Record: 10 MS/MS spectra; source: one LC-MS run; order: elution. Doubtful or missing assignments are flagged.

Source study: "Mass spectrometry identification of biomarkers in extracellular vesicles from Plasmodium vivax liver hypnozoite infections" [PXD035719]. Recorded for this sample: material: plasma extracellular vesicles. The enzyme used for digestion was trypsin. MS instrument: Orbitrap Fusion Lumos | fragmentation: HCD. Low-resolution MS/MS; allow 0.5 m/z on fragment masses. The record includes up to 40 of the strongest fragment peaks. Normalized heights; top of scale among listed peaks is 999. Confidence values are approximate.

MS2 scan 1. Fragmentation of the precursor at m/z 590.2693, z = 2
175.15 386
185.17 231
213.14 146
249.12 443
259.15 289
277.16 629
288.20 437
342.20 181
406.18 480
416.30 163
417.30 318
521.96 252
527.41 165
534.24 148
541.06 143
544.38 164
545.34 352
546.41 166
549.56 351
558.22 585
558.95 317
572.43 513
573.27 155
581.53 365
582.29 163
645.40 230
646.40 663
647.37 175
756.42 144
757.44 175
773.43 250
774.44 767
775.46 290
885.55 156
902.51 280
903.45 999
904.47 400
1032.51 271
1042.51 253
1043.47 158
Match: M(ox)EEQTQQ(deam)IR - 55%; else M(ox)EEQTQ(deam)QIR - 40%
Marked peaks for the first candidate: 175.15 (y1+), 288.20 (y2+), 417.30 (y3+), 545.34 (y4+), 646.40 (y5+), 774.44 (y6+), 903.45 (y7+), 1032.51 (y8+), 277.16 (b2+), 406.18 (b3+), 534.24 (b4+), 756.42 (y6-H2O+), 757.44 (y6-NH3+), 885.55 (y7-H2O+), 259.15 (b2-H2O+), 249.12 (a2+), 581.53 (prec-H2O++), 546.41 (y4+ isotope), 647.37 (y5+ isotope), 775.46 (y6+ isotope), 904.47 (y7+ isotope)

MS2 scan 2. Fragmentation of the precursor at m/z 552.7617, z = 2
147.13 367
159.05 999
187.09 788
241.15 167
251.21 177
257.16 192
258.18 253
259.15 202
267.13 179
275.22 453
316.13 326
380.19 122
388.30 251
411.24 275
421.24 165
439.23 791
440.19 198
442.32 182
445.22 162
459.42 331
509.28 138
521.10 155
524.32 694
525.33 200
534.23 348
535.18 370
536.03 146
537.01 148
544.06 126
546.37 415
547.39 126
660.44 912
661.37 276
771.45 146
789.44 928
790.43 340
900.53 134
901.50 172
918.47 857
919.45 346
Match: N(deam)AEENSAIQK - 98%
Bond coverage: 8 of 9; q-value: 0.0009
Marked peaks: 147.13 (y1+), 275.22 (y2+), 388.30 (y3+), 459.42 (y4+), 546.37 (y5+), 660.44 (y6+), 789.44 (y7+), 918.47 (y8+), 187.09 (b2+), 316.13 (b3+), 445.22 (b4+), 257.16 (y2-H2O+), 258.18 (y2-NH3+), 442.32 (y4-NH3+), 771.45 (y7-H2O+), 900.53 (y8-H2O+), 901.50 (y8-NH3+), 159.05 (a2+), 544.06 (prec-H2O++), 547.39 (y5+ isotope), 661.37 (y6+ isotope), 790.43 (y7+ isotope), 919.45 (y8+ isotope)

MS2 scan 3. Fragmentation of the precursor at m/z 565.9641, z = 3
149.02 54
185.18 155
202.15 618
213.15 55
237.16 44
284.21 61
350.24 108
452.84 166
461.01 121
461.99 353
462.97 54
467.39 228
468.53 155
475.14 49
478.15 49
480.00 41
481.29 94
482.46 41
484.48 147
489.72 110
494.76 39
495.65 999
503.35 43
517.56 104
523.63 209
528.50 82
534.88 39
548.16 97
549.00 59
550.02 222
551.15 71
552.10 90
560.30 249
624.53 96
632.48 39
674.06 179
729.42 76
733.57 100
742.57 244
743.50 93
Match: LVHVEEPHTETVRK + a sodium ion in place of a proton (+21.982 Da) (site open) - 90%
Marked peaks: 503.35 (y4+), 632.48 (y5+), 733.57 (y6+), 484.48 (y8++), 624.53 (y10++), 674.06 (y11++), 742.57 (y12++), 495.65 (y12+++), 528.50 (y13+++), 213.15 (b2+), 350.24 (b3+), 729.42 (b6+), 517.56 (b13+++), 185.18 (a2+), 560.30 (prec-H2O+++)

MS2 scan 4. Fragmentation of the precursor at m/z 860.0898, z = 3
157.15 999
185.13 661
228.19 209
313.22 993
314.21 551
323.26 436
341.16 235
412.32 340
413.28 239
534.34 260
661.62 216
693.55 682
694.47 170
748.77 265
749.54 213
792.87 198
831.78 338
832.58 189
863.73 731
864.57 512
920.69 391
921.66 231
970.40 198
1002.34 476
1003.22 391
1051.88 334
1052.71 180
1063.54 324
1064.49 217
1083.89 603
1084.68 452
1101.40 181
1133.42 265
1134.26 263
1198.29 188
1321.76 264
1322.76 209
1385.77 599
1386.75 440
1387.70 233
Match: AIQVYYNPDQ(deam)PPKPGM(ox)IDSATQK - 35%; else AIQVYYN(deam)PDQPPKPGM(ox)IDSATQK - 30%; else AIQVYYNPDQ(deam)PPKP(ox)GMIDSATQK - 25%
Marked peaks for the first candidate: 534.34 (y5+), 1063.54 (y10+), 1385.77 (y13+), 693.55 (y13++), 863.73 (y16++), 920.69 (y17++), 1002.34 (y18++), 1083.89 (y19++), 1133.42 (y20++), 185.13 (b2+), 313.22 (b3+), 412.32 (b4+), 157.15 (a2+), 1386.75 (y13+ isotope)

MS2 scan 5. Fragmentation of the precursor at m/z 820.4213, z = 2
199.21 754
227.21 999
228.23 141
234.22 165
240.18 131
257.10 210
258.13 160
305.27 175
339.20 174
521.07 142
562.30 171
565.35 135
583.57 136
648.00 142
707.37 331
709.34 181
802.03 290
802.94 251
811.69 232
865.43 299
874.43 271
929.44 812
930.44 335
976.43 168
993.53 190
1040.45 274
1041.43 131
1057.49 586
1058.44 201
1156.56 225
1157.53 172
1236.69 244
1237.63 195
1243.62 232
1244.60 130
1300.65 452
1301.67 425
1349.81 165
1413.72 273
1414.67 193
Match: LLLGSVQGYM(ox)EQASK - 99%
Bond coverage: 10 of 14; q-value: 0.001
Marked peaks: 234.22 (y2+), 305.27 (y3+), 562.30 (y5+), 709.34 (y6+), 929.44 (y8+), 1057.49 (y9+), 1156.56 (y10+), 1243.62 (y11+), 1300.65 (y12+), 1413.72 (y13+), 707.37 (y13++), 227.21 (b2+), 583.57 (b6+), 1040.45 (y9-NH3+), 565.35 (b6-H2O+), 199.21 (a2+), 811.69 (prec-H2O++), 930.44 (y8+ isotope), 1041.43 (y9-NH3+ isotope), 1058.44 (y9+ isotope), 1157.53 (y10+ isotope), 1244.60 (y11+ isotope), 1301.67 (y12+ isotope), 1414.67 (y13+ isotope)

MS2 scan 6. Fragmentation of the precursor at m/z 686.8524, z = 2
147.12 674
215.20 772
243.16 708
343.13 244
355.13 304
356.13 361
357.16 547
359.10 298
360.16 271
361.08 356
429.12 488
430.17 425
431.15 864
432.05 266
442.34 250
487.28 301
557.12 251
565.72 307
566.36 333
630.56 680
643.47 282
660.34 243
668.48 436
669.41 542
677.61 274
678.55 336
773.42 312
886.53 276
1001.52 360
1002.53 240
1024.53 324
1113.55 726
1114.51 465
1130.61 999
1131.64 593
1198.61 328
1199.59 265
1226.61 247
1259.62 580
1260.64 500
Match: no peptide assigned

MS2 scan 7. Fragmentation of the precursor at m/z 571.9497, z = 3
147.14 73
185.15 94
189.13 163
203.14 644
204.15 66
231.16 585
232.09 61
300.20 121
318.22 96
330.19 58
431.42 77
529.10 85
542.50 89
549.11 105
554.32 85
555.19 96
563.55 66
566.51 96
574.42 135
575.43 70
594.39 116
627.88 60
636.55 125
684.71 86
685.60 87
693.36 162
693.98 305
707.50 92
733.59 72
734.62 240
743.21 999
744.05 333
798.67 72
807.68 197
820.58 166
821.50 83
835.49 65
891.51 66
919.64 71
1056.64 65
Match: unidentified

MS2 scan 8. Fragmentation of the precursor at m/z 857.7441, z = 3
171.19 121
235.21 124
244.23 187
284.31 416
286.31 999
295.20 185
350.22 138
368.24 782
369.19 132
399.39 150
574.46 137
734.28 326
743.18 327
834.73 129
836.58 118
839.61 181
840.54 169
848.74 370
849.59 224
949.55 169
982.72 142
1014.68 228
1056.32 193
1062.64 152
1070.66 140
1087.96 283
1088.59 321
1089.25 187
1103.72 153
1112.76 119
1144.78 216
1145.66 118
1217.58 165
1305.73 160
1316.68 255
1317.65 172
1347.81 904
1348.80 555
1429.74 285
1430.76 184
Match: none found

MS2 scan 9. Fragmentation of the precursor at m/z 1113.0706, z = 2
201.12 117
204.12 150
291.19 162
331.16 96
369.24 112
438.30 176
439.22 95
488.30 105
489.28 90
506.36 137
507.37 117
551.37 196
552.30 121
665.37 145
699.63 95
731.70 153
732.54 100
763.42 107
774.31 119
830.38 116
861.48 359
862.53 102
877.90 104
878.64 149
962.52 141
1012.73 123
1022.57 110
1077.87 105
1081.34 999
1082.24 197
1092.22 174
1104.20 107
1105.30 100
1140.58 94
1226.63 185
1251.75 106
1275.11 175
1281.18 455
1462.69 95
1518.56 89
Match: ILEDM(ox)RPVDNFDLVLFGSK via the M+1 peak - 75%; else ILEDM(ox)RPVDN(deam)FDLVLFGSK - 10%
Marked peaks for the first candidate: 291.19 (y3+), 438.30 (y4+), 551.37 (y5+), 763.42 (y7+), 878.64 (y8+), 774.31 (b6+), 861.48 (y8-NH3+), 862.53 (y8-NH3+ isotope)

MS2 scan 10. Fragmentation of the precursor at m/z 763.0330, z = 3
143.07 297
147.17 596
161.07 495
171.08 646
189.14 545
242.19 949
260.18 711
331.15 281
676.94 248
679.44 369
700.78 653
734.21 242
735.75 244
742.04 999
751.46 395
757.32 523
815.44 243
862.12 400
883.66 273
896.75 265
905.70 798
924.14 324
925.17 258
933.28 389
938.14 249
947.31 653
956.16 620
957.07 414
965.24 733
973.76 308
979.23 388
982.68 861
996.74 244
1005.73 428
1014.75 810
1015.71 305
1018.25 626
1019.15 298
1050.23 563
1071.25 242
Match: STAAM(ox)STYTGIFTDQVLSVLK, carrying a calcium ion in place of two protons (+37.947 Da) at an undetermined site - 40%
Marked peaks: 147.17 (y1+), 679.44 (y12++), 862.12 (y15++), 905.70 (y16++), 979.23 (y17++), 1050.23 (y19++), 189.14 (b2+), 331.15 (b4+), 751.46 (b14++), 815.44 (b15++), 965.24 (b18++), 1071.25 (b20++), 896.75 (y16-H2O++), 956.16 (b18-H2O++), 161.07 (a2+), 242.19 (y2-H2O+ or b3-H2O+), 260.18 (y2+ or b3+), 1005.73 (b19-H2O++ or y18-H2O++), 1014.75 (y18++ or b19++), 757.32 (prec-H2O+++)